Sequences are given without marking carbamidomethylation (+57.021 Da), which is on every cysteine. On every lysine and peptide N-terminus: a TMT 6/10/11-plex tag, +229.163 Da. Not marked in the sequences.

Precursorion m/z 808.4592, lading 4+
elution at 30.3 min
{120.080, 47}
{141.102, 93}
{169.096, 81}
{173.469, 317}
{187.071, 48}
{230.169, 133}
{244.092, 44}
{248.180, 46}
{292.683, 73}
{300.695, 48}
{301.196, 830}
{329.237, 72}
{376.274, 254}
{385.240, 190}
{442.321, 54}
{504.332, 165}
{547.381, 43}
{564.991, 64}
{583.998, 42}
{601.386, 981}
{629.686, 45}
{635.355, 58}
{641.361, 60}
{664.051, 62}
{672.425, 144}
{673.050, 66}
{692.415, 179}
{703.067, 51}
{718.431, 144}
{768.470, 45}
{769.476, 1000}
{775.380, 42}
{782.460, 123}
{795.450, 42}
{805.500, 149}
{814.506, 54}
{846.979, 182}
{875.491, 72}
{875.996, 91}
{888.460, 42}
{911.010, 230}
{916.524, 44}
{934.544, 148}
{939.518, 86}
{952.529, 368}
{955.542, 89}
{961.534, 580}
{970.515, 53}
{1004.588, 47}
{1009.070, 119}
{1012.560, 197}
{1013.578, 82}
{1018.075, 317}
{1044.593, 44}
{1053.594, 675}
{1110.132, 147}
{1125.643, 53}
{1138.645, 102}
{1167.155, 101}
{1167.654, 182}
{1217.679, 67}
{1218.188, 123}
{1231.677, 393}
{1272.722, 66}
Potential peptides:
1) VLSYIESGKQEGATIALGGEPAPQK - secure, 99%
Matched intensity: 84%
Bond coverage: 21 of 24
Protein: aldehyde dehydrogenase (NAD(+)) (CTHT_0024230, G0S5B6)
Protein's organism: Chaetomium thermophilum
Observed mass: 3229.808 Da
Order not shown by the fragments: S3-Y4, S7-K9
Peak labels: 141.102: int(PA-28); 169.096: int(PA); 187.071: int(EG); 230.169: intact tag; 244.092: int(GGE); 292.683: y3-17^2; 301.196: y3^2; 329.237: b1; 376.274: y1; 385.240: y5^2; 442.321: b2; 504.332: y2; 601.386: y3; 672.425: y4; 692.415: b4; 718.431: b9^2; 769.476: y5; 782.460: b10^2; 805.500: b5; 846.979: b11^2; 875.491: b12^2; 875.996: b12^2 13C; 911.010: b13^2; 916.524: b6-18; 934.544: b6; 952.529: b14-18^2; 955.542: y7; 961.534: b14^2; 1009.070: b15-18^2; 1012.560: y8; 1018.075: b15^2; 1044.593: b16-18^2; 1053.594: b16^2; 1110.132: b17^2; 1125.643: y9; 1138.645: b18^2; 1167.155: b19^2; 1167.654: b19^2 13C; 1231.677: b20^2

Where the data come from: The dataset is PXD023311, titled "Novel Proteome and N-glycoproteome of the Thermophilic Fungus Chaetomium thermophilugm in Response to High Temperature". The biological source of the sample is Thermochaetoides thermophila. Peptides were generated by digestion with trypsin. Mass spectrometer Q Exactive Plus, fragmentation HCD.